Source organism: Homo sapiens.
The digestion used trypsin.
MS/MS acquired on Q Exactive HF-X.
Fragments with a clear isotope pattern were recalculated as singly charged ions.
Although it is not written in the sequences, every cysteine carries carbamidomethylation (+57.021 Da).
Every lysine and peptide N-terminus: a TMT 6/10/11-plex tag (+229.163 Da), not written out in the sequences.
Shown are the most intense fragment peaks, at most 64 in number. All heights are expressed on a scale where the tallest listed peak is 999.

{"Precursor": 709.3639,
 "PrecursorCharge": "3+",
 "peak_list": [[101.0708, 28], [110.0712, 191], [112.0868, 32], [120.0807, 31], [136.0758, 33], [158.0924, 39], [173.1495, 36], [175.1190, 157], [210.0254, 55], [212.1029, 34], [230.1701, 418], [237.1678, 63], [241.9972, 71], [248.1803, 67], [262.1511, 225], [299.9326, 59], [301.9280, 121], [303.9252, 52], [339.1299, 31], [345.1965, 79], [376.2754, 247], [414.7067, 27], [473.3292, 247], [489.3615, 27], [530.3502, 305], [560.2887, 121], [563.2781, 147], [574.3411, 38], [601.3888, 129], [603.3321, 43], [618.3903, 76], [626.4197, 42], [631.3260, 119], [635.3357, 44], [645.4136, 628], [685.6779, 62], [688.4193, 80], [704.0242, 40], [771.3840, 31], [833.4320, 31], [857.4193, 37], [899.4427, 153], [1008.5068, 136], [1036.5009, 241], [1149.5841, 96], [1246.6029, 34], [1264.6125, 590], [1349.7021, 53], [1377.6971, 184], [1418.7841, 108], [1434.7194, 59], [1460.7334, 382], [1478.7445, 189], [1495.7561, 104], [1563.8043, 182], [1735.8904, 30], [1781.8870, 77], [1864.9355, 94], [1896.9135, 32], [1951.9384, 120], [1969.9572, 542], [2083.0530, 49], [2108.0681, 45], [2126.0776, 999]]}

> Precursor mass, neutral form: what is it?
Subtract 1.00728 from the m/z and multiply the result by 3: 2125.070 Da.

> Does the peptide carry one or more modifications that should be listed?
No modifications to list.

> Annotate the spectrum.
- 175.1190: y1 +R
- 262.1511: y2 +S
- 563.2781: y5 +TAE
- 635.3357: y9++
- 1495.7561: y11 +PE
- 1781.8870: y14 +TNA
- 345.1965: b1 +D
- 560.2887: b3 +TN
- 631.3260: b4 +A
- 857.4193: b6 +PE
- 1563.8043: b10
- 1735.8904: b12 +TA
- 1864.9355: b13 +E
- 158.0924: y1-NH3
- 1478.7445: y11-NH3
- 603.3321: a4
- 2126.0776: p
- 574.3411: internal-KDT
- 112.0868: imm R-NH3
- 120.0807: imm F
- 230.1701: tag ion

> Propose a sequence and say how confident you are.
DTNAPESFKDTAESR, probability 99%

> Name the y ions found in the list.
y1, y2, y5, y9, y11 and y14.

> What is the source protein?
Thyroid receptor-interacting protein 11 (TRIP11, Q15643), residues 1898 to 1912.

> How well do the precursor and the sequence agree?
Computed m/z 709.3637, giving +0.3 ppm error.